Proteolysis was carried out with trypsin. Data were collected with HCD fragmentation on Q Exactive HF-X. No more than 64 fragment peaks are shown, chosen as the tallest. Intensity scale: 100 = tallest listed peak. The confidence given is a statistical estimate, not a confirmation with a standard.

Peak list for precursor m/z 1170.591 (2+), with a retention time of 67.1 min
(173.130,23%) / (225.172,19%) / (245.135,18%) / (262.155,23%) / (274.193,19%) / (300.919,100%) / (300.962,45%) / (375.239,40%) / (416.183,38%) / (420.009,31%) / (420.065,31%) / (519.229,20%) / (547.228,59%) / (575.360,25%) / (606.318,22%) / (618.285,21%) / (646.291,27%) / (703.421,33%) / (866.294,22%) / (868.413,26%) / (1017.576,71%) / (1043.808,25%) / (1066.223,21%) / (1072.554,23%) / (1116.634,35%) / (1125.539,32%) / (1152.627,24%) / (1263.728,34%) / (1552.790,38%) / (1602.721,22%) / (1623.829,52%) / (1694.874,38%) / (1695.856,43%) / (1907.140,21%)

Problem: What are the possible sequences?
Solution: ANDM[Oxidation]VVAAC[Carbamidomethyl]EFVSQVQSIISR (secure, 99%)

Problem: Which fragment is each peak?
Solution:
ion	m/z
y2	262.155
y3	375.239
a5	519.229
b5	547.228
y5	575.360
b6	646.291
y6	703.421
y9	1017.576
y10	1116.634
y11	1263.728
y13	1552.790
y14	1623.829
y15	1694.874

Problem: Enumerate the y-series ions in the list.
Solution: y2, y3, y5, y6, y9, y10, y11, y13, y14 and y15.